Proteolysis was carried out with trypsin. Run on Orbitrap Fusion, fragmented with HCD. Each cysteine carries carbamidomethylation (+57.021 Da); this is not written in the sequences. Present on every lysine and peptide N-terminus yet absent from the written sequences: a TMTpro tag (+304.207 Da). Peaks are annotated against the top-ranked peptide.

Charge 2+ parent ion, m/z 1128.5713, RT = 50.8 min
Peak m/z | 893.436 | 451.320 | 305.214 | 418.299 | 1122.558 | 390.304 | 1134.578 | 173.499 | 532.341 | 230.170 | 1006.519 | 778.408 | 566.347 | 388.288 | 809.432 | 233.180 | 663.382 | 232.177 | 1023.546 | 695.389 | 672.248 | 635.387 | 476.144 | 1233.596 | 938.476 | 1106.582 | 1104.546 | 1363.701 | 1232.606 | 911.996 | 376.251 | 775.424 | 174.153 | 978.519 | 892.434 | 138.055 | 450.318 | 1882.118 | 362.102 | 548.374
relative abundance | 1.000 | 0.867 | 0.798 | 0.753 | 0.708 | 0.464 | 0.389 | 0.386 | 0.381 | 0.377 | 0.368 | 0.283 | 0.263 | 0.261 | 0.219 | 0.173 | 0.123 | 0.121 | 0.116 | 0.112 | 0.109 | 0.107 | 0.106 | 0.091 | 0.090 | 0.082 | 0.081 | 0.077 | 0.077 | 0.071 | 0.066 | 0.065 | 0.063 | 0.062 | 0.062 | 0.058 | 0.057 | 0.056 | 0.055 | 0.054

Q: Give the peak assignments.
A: {"305.21": "tag ion", "362.10": "internal MDD", "390.30": "a1", "418.30": "b1", "451.32": "y1", "476.14": "internal NMDD", "532.34": "b2", "566.35": "y2", "635.39": "a3", "663.38": "b3", "672.25": "internal PSENED", "695.39": "y3", "778.41": "b4", "809.43": "y4", "893.44": "b5", "938.48": "y5", "978.52": "a6", "1006.52": "b6", "1104.55": "y7-H2O", "1106.58": "a7", "1122.56": "y7", "1134.58": "b7", "1232.61": "y8-H2O", "1233.60": "y8-NH3", "1363.70": "y9"}

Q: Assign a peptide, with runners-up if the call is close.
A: INMDDLQPSENEDK (almost certain, 99%)

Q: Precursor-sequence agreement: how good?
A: We calculate m/z 1128.5691, so the error is +1.9 ppm.